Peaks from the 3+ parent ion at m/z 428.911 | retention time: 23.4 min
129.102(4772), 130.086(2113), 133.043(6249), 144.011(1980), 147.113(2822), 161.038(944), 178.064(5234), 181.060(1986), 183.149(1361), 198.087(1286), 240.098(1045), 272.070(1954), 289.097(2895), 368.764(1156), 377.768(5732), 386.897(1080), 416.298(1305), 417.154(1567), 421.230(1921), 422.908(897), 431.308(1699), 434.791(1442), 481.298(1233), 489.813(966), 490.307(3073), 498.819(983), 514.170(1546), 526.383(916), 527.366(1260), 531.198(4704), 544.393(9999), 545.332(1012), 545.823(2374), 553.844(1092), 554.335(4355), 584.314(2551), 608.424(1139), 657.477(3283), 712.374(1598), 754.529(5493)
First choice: C(cam)QQNPLLRKK (prob. 0.99)
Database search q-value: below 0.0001; Organism: Trichoplusia ni; Neutral mass: 1283.711 Da
Labelled peaks: y4 (544.393), a1 (133.043), y6²⁺ (377.768), y6 (754.529), y1-H2O (129.102), b4 (531.198), y9-NH3²⁺ (554.335), y5 (657.477), y8-NH3²⁺ (490.307), b2 (289.097), y1 (147.113), y1-NH3 (130.086), b2-NH3 (272.070), y3 (431.308), b3 (417.154), b4-NH3 (514.170), y7²⁺ (434.791), y4-NH3 (527.366), PLLRK internal (608.424), y8²⁺ (498.819), y4-H2O (526.383), parent-H2O³⁺ (422.908)

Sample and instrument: The sample was taken from Trichoplusia ni. Experimental condition: strain: High Five cells; material: purified recombinant human UBR4/KCMF1/CALM1 complex with copurified insect proteins; extract: HisTrap affinity and size-exclusion purification. Proteolysis was carried out with trypsin. The peptide ions were fragmented by HCD; the mass spectrometer was Orbitrap Exploris 480.